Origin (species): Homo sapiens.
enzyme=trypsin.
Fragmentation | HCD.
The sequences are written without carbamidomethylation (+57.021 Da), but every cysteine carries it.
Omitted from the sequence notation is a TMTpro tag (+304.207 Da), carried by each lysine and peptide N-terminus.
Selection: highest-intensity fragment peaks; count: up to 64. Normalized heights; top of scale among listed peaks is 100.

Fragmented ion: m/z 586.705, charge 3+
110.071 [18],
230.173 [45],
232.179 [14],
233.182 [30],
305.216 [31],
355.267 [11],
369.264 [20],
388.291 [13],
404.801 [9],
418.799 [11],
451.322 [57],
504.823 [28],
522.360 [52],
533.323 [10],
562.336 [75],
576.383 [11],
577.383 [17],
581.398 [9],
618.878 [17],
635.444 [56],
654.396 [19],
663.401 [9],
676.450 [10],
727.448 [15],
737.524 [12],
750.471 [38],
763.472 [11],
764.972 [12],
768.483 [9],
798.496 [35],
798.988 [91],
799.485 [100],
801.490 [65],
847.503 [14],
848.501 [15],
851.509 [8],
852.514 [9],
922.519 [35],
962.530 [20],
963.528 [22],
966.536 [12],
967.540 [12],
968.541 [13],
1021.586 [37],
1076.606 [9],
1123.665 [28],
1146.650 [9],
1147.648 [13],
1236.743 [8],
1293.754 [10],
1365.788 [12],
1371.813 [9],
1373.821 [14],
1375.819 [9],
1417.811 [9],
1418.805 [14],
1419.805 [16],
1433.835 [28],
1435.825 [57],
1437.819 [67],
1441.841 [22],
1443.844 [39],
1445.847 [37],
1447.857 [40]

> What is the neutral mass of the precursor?
The neutral mass is 1757.093 Da, from (m/z − 1.00728) × 3.

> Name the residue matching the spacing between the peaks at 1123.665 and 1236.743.
Taking the difference yields 113.078, in agreement with leucine or isoleucine (L/I), residue mass 113.084.

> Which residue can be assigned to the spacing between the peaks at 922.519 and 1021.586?
The gap is 99.067, which matches valine (V), residue mass 99.068.

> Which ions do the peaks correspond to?
mz,ion
451.322,y1
522.360,y2
635.444,y3
750.471,y4
922.519,y6
1021.586,y7
737.524,b1
369.264,b1++
418.799,b2++
504.823,b4++
1123.665,b5
562.336,b5++
1236.743,b6
618.878,b6++
654.396,b7++
305.216,whole tag

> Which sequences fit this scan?
KVGDDIAK
Conf.: almost certain, 99%
Alternatives: -

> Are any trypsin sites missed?
The enzyme failed to cut after K1, giving a count of 1.

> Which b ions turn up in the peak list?
b1, b2, b4, b5, b6 and b7.